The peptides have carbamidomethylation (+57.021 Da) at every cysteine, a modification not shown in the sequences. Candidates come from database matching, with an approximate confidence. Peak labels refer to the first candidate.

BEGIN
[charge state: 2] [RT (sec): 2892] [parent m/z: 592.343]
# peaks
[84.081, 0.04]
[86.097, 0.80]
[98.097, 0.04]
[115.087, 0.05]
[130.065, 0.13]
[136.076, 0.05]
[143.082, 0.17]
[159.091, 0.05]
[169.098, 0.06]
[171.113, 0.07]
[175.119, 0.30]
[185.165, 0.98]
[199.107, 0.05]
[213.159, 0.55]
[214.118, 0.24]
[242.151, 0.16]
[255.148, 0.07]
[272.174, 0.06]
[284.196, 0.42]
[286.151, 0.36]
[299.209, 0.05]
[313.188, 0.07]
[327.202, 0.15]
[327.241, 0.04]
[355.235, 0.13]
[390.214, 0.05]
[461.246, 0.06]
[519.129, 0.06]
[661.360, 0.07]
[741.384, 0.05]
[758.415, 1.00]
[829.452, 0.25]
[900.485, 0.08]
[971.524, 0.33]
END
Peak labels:
imm. L/I	86.097
int(AA-CO)	115.087
int(AA)	143.082
int(AP)	169.098
int(VA)	171.113
y1	175.119
a2	185.165
b2	213.159
int(AAA)	214.118
int(VAA)	242.151
b3	284.196
y2-NH3	286.151
int(VAAA)	313.188
a4	327.241
b4	355.235
y4	461.246
y6	661.360
y7-NH3	741.384
y7	758.415
y8	829.452
y9	900.485
y10	971.524
Sequences that fit:
1) LVAAAPSLASQR: medium, 75%
2) LVAAAPSIASQR: very low, 20%
Precursor neutral mass: 1182.671 Da

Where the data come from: Sample organism: Microbacterium sp. LEw-1055. Cleaved with trypsin. Instrument | Q Exactive HF.